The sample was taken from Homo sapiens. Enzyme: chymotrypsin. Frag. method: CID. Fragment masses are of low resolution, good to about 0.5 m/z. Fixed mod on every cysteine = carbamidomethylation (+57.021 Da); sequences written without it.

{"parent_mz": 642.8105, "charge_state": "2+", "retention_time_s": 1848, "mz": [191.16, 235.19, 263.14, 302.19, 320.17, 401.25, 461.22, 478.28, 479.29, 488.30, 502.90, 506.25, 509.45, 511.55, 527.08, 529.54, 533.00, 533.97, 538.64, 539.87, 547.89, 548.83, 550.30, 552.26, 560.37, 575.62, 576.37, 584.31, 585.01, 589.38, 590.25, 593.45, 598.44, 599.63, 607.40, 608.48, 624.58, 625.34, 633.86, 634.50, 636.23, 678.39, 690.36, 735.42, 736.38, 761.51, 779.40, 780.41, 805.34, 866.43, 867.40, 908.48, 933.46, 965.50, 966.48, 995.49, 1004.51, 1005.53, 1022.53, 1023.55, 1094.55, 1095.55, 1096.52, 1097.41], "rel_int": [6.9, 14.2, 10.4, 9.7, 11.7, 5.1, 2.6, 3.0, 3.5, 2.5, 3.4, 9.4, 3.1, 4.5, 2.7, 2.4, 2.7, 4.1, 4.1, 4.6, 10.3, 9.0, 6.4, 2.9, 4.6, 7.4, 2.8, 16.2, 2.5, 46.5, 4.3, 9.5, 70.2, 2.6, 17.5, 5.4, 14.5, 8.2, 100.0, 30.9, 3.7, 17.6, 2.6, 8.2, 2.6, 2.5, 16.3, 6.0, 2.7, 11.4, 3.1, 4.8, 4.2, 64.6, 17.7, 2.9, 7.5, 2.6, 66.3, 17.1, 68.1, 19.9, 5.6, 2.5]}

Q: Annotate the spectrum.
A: 191.16 is y2, 550.30 is y5, 678.39 is y6, 779.40 is y7, 908.48 is y8, 965.50 is y9, 1022.53 is y10, 593.45 is y11 2+, 263.14 is b2, 506.25 is b5, 607.40 is b6, 735.42 is b7, 866.43 is b8, 1094.55 is b10, 547.89 is b10 2+, 598.44 is b11 2+, 401.25 is y4-H2O, 1004.51 is y10-H2O, 584.31 is y11-H2O 2+, 488.30 is b5-H2O, 235.19 is a2, 478.28 is a5, 302.19 is b3-H2O or y3-H2O, 320.17 is y3 or b3, 589.38 is b6-H2O or b11-H2O 2+, 633.86 is parent-H2O 2+, 608.48 is b6 M+1, 736.38 is b7 M+1, 780.41 is y7 M+1, 867.40 is b8 M+1, 966.48 is y9 M+1, 1023.55 is y10 M+1, 1095.55 is b10 M+1

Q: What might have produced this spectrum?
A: VYGGETKMVETA (prob. 0.99)